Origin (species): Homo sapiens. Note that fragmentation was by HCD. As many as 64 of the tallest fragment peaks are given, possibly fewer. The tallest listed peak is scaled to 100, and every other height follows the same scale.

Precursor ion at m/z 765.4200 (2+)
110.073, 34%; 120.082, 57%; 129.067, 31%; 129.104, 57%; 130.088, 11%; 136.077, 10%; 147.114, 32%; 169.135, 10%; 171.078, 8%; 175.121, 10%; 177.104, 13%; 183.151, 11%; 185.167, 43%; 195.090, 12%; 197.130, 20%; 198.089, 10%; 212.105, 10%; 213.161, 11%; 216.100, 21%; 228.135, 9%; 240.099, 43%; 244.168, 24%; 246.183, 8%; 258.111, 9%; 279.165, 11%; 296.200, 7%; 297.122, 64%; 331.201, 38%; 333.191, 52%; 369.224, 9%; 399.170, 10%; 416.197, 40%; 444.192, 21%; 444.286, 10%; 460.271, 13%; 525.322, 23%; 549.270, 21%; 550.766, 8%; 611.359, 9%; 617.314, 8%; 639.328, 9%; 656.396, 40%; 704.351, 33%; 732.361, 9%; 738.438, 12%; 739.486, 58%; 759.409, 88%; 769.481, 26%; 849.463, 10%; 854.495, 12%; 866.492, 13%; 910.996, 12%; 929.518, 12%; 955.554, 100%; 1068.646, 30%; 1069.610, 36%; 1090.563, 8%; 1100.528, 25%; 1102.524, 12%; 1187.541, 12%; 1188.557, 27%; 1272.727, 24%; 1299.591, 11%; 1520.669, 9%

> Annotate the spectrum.
y1 +K 147.11
y2 +P 244.17
y3 +S 331.20
y4 +L 444.29
y7 +PVV 739.49
y9 +TD 955.55
y10 +I 1068.65
y12 +GF 1272.73
b2 +EQ 258.11
y1-18 129.10
y1-17 130.09
b2-18 240.10
b3-18 297.12
b4-18 444.19
int(PVV) 296.20
Imm-F 120.08

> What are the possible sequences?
{"EQGFITDPVVLSPK": 0.99}

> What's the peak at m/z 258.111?
The signal at m/z 258.111 corresponds to b2, namely the first 2 residues (EQ), charge 1+.

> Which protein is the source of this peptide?
Inosine-5'-monophosphate dehydrogenase 2 (IMPDH2, P12268), residues 111 to 124.

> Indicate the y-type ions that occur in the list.
y1, y2, y3, y4, y7, y9, y10 and y12.

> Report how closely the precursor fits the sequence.
Computed m/z 765.4141, giving +7.7 ppm error.